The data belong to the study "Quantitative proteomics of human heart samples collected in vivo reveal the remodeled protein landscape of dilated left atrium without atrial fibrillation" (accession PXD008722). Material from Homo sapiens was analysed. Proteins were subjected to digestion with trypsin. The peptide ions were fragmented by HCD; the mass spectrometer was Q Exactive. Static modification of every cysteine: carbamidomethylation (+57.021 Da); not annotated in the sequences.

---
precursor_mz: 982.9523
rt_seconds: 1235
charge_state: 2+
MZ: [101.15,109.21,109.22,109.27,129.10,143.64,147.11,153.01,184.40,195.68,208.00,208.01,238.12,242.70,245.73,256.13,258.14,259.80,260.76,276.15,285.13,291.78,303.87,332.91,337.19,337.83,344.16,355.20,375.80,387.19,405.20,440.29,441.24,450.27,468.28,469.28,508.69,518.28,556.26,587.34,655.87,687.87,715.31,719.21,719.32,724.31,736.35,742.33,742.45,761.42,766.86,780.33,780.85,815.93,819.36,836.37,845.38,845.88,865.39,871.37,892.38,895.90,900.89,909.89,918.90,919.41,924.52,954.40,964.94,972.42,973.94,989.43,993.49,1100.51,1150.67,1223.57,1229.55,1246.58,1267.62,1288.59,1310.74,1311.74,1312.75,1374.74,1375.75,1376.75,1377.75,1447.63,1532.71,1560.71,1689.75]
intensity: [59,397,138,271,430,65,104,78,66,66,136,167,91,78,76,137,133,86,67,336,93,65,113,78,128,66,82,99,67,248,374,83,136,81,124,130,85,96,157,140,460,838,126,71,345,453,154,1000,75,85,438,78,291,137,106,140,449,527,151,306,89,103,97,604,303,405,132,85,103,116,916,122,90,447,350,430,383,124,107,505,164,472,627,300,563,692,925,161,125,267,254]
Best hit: FHRDADETKEW(diox)IEEK
Match confidence: 0.90
PTMs: dioxidation on W11
Theoretical neutral mass: 1963.8912 Da
Precursor error: -0.6 ppm
Matched intensity: 46%
From protein: Spectrin alpha chain, non-erythrocytic 1 (SPTAN1, Q13813)
Residues: 1238-1252
Organism: Homo sapiens
Observed mass: 1963.890 Da
Order not shown by the fragments: F1-H2, A5-D6
Annotated peaks:
mz,ion
742.33,b6
973.94,p-H2O^2
909.89,b14^2
845.88,b13^2 isotope
724.31,b11^2
845.38,b13^2
1100.51,b9
129.10,y1-H2O
1223.57,y9
1229.55,b10
405.20,y3
719.32,y5-NH3
276.15,y2
871.37,b7
780.85,b12^2
1560.71,b12
1689.75,b13
387.19,y3-H2O
1447.63,b11
556.26,b4
736.35,y5
865.39,y6
836.37,b13-H2O^2
441.24,b3
258.14,y2-H2O
715.31,b11-H2O^2
1532.71,a12
972.42,b8
147.11,y1
900.89,b14-H2O^2
518.28,y4
285.13,b2
993.49,y7
954.40,b8-H2O